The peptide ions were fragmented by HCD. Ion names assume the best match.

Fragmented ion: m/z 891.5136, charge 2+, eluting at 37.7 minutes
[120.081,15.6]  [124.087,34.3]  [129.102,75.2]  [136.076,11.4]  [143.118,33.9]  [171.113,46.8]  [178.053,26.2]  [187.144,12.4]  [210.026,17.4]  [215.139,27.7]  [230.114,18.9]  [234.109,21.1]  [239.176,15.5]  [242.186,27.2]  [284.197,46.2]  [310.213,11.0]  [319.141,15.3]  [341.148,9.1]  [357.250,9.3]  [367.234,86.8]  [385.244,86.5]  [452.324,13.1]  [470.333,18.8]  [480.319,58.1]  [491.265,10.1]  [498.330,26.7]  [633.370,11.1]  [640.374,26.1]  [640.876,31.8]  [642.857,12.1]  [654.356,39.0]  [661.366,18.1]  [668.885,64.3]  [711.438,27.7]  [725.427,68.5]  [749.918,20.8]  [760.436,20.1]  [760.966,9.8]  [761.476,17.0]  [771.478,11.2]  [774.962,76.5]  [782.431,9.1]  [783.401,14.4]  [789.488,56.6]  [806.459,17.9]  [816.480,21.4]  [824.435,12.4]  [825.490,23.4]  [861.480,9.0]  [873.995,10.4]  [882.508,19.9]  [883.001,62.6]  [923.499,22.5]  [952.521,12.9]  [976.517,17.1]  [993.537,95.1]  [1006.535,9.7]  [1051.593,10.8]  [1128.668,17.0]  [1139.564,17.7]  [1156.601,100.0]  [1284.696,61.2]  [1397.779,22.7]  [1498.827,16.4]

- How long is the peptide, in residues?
  The peptide is 16 residues long.

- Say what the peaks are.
  136.076 [immonium Y]; 143.118 [a2]; 171.113 [b2]; 187.144 [int LT-CO]; 215.139 [int LT]; 234.109 [y2]; 242.186 [int LK]; 284.197 [b3]; 357.250 [a4]; 367.234 [b4-H2O]; 385.244 [b4]; 470.333 [a5]; 480.319 [b5-H2O]; 498.330 [b5]; 633.370 [b11++]; 642.857 [y11++]; 654.356 [y6]; 749.918 [y13++]; 771.478 [b7-H2O]; 774.962 [b14++]; 783.401 [y7]; 789.488 [b7]; 806.459 [y14++]; 816.480 [b15-H2O++]; 825.490 [b15++]; 882.508 [precursor-H2O++]; 883.001 [precursor-NH3++]; 976.517 [y9-NH3]; 993.537 [y9]; 1128.668 [b10]; 1139.564 [y10-NH3]; 1156.601 [y10]; 1284.696 [y11]; 1397.779 [y12]; 1498.827 [y13]

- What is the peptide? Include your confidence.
  GILTLKYPIEHGIITN (prob. 99%)

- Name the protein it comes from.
  Actin, alpha skeletal muscle (ACTA1, P68133), residues 65 to 80; the same sequence is also encoded elsewhere (other genes: 3).